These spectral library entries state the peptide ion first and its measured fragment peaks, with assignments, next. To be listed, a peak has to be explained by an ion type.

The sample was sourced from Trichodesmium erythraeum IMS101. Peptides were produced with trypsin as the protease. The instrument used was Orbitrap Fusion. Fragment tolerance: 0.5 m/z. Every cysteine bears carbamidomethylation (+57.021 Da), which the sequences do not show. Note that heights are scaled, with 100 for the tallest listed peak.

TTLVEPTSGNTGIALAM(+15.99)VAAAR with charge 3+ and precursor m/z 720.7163
- 157.14 [18] (y1-H2O)
- 175.19 [37] (y1)
- 203.13 [23] (b2)
- 246.18 [15] (y2)
- 298.18 [67] (b3-H2O)
- 316.20 [35] (b3)
- 317.18 [37] (y3)
- 387.26 [13] (a4)
- 388.24 [47] (y4)
- 389.27 [13] (y4 iso1)
- 415.23 [33] (b4)
- 445.25 [14] (y9^2)
- 487.28 [45] (y5)
- 488.33 [14] (y5 iso1)
- 526.27 [15] (b5-H2O)
- 544.29 [26] (b5)
- 634.30 [41] (y6)
- 635.34 [19] (y6 iso1)
- 641.39 [100] (b6)
- 642.35 [42] (b6 iso1)
- 705.35 [85] (y7)
- 706.37 [36] (y7 iso1)
- 728.35 [16] (b15^2)
- 818.42 [48] (y8)
- 819.44 [29] (y8 iso1)
- 889.47 [64] (y9)
- 1002.51 [15] (y10)
- 1059.57 [20] (y11)
Confidence in the match: 99%